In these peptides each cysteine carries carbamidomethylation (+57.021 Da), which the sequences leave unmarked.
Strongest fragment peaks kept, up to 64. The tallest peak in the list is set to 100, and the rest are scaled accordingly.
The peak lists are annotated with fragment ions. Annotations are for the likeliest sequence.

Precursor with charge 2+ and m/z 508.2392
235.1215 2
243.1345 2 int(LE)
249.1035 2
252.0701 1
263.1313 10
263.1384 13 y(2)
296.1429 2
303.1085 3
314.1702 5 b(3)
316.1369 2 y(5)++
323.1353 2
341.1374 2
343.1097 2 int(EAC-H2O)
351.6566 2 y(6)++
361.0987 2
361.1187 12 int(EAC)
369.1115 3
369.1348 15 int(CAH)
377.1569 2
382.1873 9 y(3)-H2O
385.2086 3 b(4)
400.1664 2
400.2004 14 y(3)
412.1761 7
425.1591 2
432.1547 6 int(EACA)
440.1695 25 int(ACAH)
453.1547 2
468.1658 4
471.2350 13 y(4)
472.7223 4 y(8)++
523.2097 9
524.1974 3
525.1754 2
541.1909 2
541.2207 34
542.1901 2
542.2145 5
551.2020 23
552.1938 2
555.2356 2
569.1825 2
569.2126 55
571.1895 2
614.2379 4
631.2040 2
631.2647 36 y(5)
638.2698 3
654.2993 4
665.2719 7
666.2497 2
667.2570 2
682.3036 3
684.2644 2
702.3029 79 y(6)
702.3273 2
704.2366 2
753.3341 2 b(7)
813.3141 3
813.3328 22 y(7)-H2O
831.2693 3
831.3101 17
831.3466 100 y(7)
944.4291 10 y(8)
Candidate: ALEACAHPF, probability 99%
Modified residues: only the fixed ones
Chemical formula: C45H66N12O13S
Mass error: +4.5 ppm
Intensity explained: 60%
Cleavages seen: 7 of 8
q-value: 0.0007
Measured neutral mass: 1014.464 Da
Order not shown by the fragments: P8-F9

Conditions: The biological material was derived from Arabidopsis thaliana. Proteins were cut into peptides with chymotrypsin.